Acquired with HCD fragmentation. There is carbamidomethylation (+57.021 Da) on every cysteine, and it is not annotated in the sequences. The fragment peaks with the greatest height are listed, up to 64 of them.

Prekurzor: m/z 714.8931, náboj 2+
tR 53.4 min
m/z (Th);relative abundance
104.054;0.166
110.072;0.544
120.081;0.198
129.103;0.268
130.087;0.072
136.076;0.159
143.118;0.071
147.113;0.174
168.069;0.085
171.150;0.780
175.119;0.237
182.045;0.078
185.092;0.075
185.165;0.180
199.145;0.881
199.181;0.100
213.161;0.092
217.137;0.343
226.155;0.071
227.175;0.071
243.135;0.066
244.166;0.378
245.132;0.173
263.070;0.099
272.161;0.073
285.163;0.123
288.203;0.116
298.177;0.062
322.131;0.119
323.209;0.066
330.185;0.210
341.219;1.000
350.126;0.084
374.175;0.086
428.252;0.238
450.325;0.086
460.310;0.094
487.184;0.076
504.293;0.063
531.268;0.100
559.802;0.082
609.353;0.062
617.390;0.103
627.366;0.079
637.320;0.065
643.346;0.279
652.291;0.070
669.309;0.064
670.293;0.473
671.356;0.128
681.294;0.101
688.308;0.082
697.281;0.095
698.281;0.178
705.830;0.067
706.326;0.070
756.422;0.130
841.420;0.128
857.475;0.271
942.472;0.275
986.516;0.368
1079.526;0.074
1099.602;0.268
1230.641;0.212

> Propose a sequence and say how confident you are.
- VVMLETLSQSPPK, 0.99

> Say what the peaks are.
Imm-M at 104.054, y1-H2O at 129.103, y1-NH3 at 130.087, y1 at 147.113, a2 at 171.150, int. SP at 185.092, b2 at 199.145, int. ML-CO at 217.137, y2-H2O at 226.155, int. LE at 243.135, y2 at 244.166, int. ML at 245.132, y3-H2O at 323.209, b3 at 330.185, y3 at 341.219, int. MLE at 374.175, y4 at 428.252, y6 at 643.346, y7 at 756.422, y8 at 857.475, y9 at 986.516, y10 at 1099.602, y11 at 1230.641

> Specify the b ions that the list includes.
b2 and b3.